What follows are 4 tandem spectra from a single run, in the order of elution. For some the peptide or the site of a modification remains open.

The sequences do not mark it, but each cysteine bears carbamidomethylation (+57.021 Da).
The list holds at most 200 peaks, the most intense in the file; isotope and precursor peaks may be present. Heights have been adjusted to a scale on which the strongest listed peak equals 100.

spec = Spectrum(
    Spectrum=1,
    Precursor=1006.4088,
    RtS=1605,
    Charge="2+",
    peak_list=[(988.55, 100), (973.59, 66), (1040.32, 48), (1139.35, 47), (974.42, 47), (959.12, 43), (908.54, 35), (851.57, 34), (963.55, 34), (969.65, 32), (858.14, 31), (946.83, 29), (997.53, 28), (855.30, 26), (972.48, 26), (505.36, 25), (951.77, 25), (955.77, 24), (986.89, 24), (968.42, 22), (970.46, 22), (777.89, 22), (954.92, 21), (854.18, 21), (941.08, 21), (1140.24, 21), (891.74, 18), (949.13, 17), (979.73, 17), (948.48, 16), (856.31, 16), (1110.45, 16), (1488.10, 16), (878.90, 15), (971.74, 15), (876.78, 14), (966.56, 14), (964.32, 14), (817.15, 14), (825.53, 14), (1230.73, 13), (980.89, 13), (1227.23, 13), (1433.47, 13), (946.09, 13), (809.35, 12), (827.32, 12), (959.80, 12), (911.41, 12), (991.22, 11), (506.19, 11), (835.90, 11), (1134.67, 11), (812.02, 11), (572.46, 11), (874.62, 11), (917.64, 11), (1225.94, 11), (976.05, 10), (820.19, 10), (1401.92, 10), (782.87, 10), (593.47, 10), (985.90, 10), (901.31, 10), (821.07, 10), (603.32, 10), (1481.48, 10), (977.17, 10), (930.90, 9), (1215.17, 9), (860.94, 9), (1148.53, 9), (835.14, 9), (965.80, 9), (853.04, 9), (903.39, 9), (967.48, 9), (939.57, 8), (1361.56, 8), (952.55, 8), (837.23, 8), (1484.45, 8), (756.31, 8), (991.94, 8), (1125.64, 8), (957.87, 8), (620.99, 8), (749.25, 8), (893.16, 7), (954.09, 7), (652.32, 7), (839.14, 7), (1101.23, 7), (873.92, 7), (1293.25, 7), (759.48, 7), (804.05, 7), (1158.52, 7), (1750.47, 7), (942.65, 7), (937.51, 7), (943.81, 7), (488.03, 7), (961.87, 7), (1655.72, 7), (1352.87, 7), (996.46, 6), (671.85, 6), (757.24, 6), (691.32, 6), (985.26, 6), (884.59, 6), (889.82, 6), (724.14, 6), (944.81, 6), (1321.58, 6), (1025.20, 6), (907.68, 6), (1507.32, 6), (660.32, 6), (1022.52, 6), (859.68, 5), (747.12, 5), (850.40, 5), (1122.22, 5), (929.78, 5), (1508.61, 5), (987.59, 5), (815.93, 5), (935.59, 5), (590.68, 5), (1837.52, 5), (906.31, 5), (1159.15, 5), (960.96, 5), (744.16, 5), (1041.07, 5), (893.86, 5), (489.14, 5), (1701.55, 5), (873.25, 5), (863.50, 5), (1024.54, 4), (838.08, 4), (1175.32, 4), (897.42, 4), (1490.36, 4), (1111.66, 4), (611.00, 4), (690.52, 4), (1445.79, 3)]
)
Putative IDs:
- EGDNDENVVADYADQN(deam)SR | 0.60
- EGDNDENVVADYADQ(deam)NSR | 0.25
The fragments leave the site open.
Organism: Eubacterium limosum
Peaks accounted for under the best match: 505.36 y4, 506.19 y4 13C, 603.32 y5-NH3, 660.32 b6, 691.32 y6, 756.31 b7-H2O, 837.23 y7-NH3, 838.08 y7-NH3 13C, 854.18 y7, 855.30 b8-H2O, 873.25 b8, 969.65 y8, 970.46 y8 13C, 972.48 b9, 997.53 precursor-H2O++, 1022.52 y9-H2O, 1040.32 y9, 1139.35 y10, 1140.24 y10 13C, 1158.52 b11, 1321.58 b12, 1481.48 y13

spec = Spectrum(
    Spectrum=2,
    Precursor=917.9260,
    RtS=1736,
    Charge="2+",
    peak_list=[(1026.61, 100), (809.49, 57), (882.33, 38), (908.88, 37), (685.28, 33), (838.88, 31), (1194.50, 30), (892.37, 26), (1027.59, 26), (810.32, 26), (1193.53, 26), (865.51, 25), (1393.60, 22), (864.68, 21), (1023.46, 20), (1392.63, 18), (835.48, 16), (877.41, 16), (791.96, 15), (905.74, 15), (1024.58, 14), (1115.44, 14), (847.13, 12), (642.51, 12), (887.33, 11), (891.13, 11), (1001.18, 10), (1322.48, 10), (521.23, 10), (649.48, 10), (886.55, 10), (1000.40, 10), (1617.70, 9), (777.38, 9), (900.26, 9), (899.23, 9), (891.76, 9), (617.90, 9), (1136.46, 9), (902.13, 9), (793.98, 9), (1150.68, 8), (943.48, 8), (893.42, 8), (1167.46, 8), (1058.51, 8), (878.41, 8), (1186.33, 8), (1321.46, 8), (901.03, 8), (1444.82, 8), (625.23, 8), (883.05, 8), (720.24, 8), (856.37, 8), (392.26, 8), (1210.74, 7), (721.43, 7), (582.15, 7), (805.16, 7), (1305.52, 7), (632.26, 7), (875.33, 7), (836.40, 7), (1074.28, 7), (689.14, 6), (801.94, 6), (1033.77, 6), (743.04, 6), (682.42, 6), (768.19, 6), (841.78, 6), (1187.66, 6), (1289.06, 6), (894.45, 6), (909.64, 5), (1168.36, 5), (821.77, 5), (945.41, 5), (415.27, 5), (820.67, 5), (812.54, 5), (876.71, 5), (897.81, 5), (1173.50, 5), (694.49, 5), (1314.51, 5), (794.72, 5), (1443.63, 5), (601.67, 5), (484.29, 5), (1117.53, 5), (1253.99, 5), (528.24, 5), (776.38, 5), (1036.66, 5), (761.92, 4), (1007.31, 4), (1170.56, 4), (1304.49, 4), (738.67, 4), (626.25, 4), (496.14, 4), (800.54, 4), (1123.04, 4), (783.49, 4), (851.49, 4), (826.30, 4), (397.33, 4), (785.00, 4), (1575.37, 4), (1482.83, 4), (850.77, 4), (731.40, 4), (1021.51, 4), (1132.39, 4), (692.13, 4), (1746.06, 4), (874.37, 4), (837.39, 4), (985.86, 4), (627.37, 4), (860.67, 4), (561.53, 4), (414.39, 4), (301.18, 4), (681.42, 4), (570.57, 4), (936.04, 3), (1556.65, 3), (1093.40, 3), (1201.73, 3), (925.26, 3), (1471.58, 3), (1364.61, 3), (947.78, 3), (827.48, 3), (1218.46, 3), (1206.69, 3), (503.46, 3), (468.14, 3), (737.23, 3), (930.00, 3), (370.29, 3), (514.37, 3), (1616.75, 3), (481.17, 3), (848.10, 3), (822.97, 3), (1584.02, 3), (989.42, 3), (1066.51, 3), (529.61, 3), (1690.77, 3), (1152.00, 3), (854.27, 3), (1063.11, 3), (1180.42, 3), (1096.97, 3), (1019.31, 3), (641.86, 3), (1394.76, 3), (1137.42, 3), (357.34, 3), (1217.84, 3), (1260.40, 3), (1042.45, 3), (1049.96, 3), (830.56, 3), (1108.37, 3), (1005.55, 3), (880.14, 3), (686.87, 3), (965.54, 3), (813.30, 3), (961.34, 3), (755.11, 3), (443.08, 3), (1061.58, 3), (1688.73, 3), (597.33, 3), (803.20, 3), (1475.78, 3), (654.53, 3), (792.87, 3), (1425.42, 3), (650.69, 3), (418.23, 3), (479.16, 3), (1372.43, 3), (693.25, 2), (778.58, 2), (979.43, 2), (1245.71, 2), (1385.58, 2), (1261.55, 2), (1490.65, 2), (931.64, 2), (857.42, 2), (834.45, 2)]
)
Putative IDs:
- SAGGGIAQGLMGN(deam)AQEMNK | 0.95
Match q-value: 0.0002
Peaks accounted for: 392.26 y3, 415.27 a6, 514.37 b7, 521.23 y4, 625.23 b8-NH3, 626.25 b8-NH3 13C, 632.26 y5-NH3, 642.51 b8, 649.48 y5, 681.42 b9-H2O, 720.24 y6, 835.48 y7, 836.40 y7 13C, 838.88 y17++, 865.51 y18-H2O++, 875.33 y8-NH3, 892.37 y8, 893.42 y8 13C, 908.88 precursor-H2O++, 943.48 b11, 1000.40 b12, 1023.46 y9, 1024.58 y9 13C, 1115.44 b13, 1136.46 y10, 1137.42 y10 13C, 1193.53 y11, 1321.46 y12, 1392.63 y13, 1443.63 b16, 1556.65 b17-H2O, 1688.73 b18

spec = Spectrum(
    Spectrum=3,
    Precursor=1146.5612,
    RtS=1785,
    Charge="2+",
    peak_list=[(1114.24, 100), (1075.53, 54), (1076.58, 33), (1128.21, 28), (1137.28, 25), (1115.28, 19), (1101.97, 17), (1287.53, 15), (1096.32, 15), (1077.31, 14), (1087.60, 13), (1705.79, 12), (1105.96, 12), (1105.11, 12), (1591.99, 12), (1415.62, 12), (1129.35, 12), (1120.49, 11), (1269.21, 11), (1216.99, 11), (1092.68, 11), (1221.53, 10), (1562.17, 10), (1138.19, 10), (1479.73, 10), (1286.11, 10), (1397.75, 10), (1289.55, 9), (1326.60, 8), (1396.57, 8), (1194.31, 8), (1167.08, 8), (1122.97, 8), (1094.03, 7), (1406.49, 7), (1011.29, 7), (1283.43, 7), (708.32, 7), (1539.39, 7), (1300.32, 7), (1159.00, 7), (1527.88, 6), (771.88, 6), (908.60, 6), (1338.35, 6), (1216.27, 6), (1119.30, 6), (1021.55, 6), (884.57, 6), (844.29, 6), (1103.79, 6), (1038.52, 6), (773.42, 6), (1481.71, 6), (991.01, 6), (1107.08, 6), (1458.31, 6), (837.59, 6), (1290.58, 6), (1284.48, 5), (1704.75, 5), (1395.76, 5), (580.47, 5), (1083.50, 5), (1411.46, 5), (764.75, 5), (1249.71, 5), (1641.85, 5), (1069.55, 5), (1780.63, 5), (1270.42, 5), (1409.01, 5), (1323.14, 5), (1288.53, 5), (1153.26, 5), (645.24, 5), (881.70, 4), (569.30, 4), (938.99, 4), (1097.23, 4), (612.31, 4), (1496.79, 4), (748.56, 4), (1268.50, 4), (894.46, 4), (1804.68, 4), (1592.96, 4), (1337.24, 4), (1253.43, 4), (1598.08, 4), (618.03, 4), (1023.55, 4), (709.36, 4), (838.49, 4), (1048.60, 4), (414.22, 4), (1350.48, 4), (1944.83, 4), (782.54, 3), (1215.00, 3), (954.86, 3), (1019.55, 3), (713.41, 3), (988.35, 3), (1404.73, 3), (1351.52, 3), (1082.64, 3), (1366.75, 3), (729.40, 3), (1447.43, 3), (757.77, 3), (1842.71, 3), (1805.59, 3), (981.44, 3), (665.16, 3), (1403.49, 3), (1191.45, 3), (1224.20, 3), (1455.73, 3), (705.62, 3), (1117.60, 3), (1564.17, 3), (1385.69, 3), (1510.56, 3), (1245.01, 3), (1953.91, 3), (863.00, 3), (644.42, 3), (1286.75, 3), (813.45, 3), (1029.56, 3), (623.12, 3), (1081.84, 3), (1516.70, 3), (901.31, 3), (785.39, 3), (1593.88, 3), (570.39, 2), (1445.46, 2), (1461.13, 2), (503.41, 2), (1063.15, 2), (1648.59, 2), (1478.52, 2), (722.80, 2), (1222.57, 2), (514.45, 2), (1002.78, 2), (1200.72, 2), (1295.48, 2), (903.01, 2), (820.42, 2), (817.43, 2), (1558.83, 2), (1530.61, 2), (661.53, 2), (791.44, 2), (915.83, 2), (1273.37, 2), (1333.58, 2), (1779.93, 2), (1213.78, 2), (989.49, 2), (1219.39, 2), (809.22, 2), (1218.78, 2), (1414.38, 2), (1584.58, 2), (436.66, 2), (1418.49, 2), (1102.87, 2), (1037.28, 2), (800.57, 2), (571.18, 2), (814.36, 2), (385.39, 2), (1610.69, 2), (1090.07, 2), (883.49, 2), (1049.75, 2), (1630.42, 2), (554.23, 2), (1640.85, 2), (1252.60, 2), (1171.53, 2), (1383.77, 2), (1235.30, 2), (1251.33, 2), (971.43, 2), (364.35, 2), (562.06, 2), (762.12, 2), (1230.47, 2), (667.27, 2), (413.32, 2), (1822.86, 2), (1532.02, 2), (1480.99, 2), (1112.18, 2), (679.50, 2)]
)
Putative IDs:
- EASEAVLLQEEALAEKEM(ox)ER as its M+1 isotope | 0.80
Peaks accounted for: 569.30 b6-H2O, 580.47 y4, 708.32 y5, 709.36 y5 13C, 813.45 b8, 837.59 y6, 838.49 y6 13C, 908.60 y7, 1021.55 y8, 1075.53 y9-NH3, 1076.58 y9-NH3 13C, 1092.68 y9, 1137.28 precursor-H2O++, 1221.53 y10, 1222.57 y10 13C, 1366.75 b13-NH3, 1383.77 b13, 1591.99 y13, 1592.96 y13 13C

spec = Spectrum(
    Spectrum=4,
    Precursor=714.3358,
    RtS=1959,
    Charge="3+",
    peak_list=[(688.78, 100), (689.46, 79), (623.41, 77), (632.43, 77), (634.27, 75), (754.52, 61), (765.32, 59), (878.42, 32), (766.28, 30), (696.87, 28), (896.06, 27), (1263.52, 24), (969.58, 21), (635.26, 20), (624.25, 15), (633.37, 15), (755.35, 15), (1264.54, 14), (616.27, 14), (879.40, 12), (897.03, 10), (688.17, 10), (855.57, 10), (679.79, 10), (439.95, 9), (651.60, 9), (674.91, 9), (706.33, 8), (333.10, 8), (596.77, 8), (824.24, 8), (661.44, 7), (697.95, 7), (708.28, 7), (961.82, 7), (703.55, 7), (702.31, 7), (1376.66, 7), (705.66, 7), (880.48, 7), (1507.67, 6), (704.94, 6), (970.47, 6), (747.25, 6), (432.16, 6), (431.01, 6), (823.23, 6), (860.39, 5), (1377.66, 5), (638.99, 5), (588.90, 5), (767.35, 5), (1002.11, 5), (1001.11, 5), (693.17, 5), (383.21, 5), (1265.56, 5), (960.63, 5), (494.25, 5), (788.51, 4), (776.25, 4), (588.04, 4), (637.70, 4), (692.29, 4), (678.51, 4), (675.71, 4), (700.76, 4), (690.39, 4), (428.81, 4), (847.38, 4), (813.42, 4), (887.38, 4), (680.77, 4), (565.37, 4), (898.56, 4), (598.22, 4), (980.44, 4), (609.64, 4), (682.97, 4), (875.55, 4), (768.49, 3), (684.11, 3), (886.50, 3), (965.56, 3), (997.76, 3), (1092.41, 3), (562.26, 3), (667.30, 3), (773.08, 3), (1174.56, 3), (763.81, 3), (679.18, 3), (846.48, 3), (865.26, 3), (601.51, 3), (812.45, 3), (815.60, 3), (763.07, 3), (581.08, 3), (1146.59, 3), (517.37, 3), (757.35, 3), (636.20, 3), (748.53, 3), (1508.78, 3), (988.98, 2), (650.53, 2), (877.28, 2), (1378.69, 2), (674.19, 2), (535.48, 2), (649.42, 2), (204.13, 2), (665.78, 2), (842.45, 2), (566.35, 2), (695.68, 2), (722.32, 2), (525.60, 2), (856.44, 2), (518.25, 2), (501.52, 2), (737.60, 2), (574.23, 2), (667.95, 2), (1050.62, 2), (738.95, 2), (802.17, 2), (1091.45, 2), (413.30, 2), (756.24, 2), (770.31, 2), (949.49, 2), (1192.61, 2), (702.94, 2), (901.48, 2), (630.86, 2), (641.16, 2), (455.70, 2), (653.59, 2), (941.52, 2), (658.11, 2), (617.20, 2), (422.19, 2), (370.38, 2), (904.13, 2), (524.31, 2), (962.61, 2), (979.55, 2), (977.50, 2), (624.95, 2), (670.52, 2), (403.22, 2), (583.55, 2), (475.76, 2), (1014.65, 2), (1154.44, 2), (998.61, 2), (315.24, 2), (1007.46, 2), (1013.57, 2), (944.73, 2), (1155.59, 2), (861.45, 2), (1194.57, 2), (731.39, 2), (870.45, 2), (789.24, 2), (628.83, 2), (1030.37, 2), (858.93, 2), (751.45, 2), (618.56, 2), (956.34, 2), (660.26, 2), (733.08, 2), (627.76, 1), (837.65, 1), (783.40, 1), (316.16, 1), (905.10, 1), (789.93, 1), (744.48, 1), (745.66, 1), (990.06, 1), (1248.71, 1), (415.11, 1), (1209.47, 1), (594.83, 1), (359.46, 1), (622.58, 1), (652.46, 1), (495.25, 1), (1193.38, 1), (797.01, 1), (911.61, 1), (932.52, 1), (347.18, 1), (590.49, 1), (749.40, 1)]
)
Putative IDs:
- LGAGAFVCGEETALMN(deam)SVEGK | 0.85
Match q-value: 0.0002
Organism: Eubacterium limosum
Peaks accounted for: 204.13 y2, 333.10 y3, 432.16 y4, 439.95 y8++, 596.77 b12++, 616.27 b7, 617.20 b7 13C, 623.41 b13-H2O++, 632.43 b13++, 634.27 y6, 635.26 y6 13C, 679.79 b14-H2O++, 688.78 b14++, 754.52 b15++, 765.32 y7, 766.28 y7 13C, 776.25 b8, 855.57 b17++, 860.39 y8-H2O, 861.45 y8-H2O 13C, 878.42 y8, 879.40 y8 13C, 896.06 b18-H2O++, 949.49 y9, 969.58 b19++, 1091.45 b11, 1263.52 b13, 1264.54 b13 13C, 1376.66 b14, 1377.66 b14 13C, 1507.67 b15, 1508.78 b15 13C

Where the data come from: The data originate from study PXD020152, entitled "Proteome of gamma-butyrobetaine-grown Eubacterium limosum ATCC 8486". Sample: Eubacterium limosum. Recorded for this sample: strain: ATCC 8486; genome: CP019962.1; material: cells; treatment: gamma-butyrobetaine as growth substrate; dose: 50 mM; medium: defined anaerobic low salt medium. Proteolysis: trypsin. For these measurements the instrument was Orbitrap Fusion. Fragment m/z values are accurate only to about 0.5.